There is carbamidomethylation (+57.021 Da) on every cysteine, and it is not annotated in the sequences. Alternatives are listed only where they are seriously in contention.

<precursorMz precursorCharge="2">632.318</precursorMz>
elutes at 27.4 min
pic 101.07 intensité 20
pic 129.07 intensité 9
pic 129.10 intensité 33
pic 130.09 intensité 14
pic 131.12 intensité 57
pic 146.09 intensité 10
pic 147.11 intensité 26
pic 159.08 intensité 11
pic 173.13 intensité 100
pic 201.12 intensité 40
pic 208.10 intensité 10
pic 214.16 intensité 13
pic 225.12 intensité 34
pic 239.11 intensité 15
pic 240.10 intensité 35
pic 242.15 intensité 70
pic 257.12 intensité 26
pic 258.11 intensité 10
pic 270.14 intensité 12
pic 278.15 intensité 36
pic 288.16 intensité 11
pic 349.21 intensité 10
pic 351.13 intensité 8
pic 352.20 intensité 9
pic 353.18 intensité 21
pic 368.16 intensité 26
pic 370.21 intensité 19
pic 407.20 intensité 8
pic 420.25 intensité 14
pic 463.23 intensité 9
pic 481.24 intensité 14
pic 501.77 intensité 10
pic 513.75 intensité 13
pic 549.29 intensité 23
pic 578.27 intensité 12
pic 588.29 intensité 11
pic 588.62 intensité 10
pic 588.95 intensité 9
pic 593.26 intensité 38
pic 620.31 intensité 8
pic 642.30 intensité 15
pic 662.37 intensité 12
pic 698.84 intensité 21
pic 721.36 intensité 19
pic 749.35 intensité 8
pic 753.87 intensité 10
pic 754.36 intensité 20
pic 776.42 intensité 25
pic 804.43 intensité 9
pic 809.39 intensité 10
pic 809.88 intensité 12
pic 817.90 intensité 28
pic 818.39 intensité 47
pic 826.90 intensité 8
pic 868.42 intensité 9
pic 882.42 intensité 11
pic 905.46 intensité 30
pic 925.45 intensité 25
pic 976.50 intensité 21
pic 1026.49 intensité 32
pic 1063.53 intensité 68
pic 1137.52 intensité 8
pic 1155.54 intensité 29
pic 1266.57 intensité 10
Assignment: SLSAENIEATTK (confidence 90%)
Modifications: none; Calculated mass: 1262.6354 Da; Backbone bonds with an ion: 9 of 11; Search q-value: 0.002
Fragment matches: 147.11 -> y1+ +K, 349.21 -> y3+ +TT, 420.25 -> y4+ +A, 549.29 -> y5+ +E, 662.37 -> y6+ +I, 776.42 -> y7+ +N, 905.46 -> y8+ +E, 976.50 -> y9+ +A, 1063.53 -> y10+ +S, 201.12 -> b2+ +SL, 288.16 -> b3+ +S, 129.10 -> y1-H2O+, 130.09 -> y1-NH3+, 270.14 -> b3-H2O+, 173.13 -> a2+

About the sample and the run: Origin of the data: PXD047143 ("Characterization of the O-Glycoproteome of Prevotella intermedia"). The sample was obtained from Prevotella intermedia ATCC 25611 = DSM 20706. Conditions of this sample: strain: ATCC 25611. Cleaved with trypsin. The peptide ions were fragmented by HCD; the mass spectrometer was Orbitrap Fusion Lumos.